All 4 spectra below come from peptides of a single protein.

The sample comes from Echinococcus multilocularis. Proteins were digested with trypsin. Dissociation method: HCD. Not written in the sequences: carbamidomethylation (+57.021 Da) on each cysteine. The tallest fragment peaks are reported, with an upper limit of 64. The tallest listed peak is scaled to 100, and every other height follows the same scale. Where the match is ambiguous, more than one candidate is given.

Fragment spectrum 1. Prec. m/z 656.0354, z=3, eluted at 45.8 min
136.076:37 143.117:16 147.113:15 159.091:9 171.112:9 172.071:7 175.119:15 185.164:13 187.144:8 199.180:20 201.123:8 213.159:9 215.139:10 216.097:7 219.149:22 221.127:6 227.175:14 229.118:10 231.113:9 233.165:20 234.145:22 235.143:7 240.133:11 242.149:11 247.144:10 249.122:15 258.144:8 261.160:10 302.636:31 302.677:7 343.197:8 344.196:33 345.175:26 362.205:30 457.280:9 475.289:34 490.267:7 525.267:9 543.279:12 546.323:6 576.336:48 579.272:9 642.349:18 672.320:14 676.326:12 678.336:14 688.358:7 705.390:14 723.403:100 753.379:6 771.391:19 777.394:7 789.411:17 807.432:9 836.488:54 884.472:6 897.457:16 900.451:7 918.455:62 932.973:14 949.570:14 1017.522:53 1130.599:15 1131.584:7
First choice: FVEKGDLEVLLFTLQSK [very strong, 99%]
Peaks accounted for: 147.113 -> y1; 185.164 -> internal VL-CO; 187.144 -> internal TL-CO; 199.180 -> internal LL-CO; 201.123 -> internal VE-CO; 213.159 -> internal VL; 215.139 -> internal TL; 216.097 -> internal QS; 219.149 -> a2; 221.127 -> internal FT-CO; 227.175 -> internal LL; 229.118 -> internal VE; 231.113 -> internal FT-H2O; 233.165 -> internal LF-CO; 234.145 -> y2; 240.133 -> internal EK-H2O; 242.149 -> internal LQ; 247.144 -> b2; 249.122 -> internal FT; 258.144 -> internal EK; 261.160 -> internal LF; 343.197 -> internal TLQ; 344.196 -> y3-H2O; 345.175 -> y3-NH3; 362.205 -> y3; 457.280 -> y4-H2O; 475.289 -> y4; 490.267 -> internal FTLQ; 576.336 -> y5; 676.326 -> b6; 705.390 -> y6-H2O; 723.403 -> y6; 789.411 -> b7; 836.488 -> y7; 900.451 -> b8-H2O; 918.455 -> b8; 949.570 -> y8; 1017.522 -> b9; 1130.599 -> b10

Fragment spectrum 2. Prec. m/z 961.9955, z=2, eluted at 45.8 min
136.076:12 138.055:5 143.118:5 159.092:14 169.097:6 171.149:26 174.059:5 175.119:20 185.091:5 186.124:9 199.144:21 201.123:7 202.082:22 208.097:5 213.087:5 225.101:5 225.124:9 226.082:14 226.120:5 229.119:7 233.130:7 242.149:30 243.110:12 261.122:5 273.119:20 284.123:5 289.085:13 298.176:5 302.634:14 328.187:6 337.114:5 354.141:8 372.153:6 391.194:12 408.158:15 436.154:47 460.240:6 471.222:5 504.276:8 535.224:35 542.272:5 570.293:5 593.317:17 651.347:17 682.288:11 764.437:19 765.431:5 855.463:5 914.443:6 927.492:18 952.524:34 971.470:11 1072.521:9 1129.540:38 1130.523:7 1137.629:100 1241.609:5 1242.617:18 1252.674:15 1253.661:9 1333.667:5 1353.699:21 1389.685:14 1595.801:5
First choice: VVENQTDPLYLFLSER [very strong, 99%]
Peaks accounted for: 136.076 -> immonium Y; 171.149 -> a2; 175.119 -> y1; 199.144 -> b2; 328.187 -> b3; 354.141 -> internal ENQ-H2O; 372.153 -> internal ENQ; 391.194 -> y3; 471.222 -> internal VENQ; 504.276 -> y4; 570.293 -> b5; 651.347 -> y5; 764.437 -> y6; 927.492 -> y7; 1137.629 -> y9; 1252.674 -> y10; 1353.699 -> y11; 1595.801 -> y13

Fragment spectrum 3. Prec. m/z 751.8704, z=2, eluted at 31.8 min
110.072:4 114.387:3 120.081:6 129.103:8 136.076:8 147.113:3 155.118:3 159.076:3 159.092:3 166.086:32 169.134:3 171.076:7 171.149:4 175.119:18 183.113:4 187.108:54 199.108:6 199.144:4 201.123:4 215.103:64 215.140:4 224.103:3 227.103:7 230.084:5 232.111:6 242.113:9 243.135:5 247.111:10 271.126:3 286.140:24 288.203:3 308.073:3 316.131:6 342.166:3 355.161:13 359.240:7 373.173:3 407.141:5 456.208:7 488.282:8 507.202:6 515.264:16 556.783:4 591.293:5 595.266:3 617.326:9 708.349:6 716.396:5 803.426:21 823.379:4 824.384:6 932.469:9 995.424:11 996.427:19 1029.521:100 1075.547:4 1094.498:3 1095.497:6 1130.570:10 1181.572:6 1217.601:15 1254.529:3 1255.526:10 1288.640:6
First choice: DVASTPESVEEALR [very strong, 99%]
Peaks accounted for: 159.076 -> internal AS; 175.119 -> y1; 187.108 -> a2; 199.108 -> internal TP; 215.103 -> b2; 227.103 -> internal PE; 286.140 -> b3; 288.203 -> y2; 355.161 -> b4-H2O; 359.240 -> y3; 373.173 -> b4; 456.208 -> b5-H2O; 488.282 -> y4; 515.264 -> y9++; 556.783 -> y10-H2O++; 617.326 -> y5; 716.396 -> y6; 803.426 -> y7; 932.469 -> y8; 1029.521 -> y9; 1130.570 -> y10; 1217.601 -> y11; 1288.640 -> y12

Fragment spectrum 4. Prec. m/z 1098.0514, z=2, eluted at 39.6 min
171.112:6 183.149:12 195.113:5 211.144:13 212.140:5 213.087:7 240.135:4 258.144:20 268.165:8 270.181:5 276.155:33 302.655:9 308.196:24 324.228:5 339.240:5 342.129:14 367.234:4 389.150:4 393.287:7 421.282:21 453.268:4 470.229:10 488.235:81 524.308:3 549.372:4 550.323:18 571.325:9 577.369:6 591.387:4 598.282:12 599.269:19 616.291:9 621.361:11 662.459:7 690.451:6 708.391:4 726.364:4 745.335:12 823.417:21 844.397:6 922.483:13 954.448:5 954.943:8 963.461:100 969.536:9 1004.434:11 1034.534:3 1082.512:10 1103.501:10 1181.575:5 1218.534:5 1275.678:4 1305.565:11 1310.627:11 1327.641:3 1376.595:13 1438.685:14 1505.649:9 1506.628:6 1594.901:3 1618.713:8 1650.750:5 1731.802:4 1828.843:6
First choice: LGVPPLLEASDVCVEQPDEK [very strong, 99%]
Peaks accounted for: 171.112 -> b2; 183.149 -> internal PL-CO; 195.113 -> internal PP; 211.144 -> internal PL; 213.087 -> internal PD; 258.144 -> y2-H2O; 270.181 -> b3; 276.155 -> y2; 308.196 -> internal PPL; 324.228 -> internal PLL; 339.240 -> a4; 342.129 -> internal PDE; 367.234 -> b4; 389.150 -> internal CVE; 421.282 -> internal PPLL; 453.268 -> internal PLLE; 470.229 -> y4-H2O; 488.235 -> y4; 524.308 -> internal PLLEA; 549.372 -> a6; 550.323 -> internal PPLLE; 577.369 -> b6; 598.282 -> y5-H2O; 599.269 -> y5-NH3; 616.291 -> y5; 621.361 -> internal PPLLEA; 662.459 -> a7; 690.451 -> b7; 745.335 -> y6; 844.397 -> y7; 954.448 -> y17-H2O++; 954.943 -> y17-NH3++; 963.461 -> y17++; 1004.434 -> y8; 1103.501 -> y9; 1218.534 -> y10; 1305.565 -> y11; 1376.595 -> y12; 1505.649 -> y13; 1618.713 -> y14; 1731.802 -> y15; 1828.843 -> y16

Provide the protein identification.
Spectrin beta chain (EmuJ_000849000, A0A068YF82).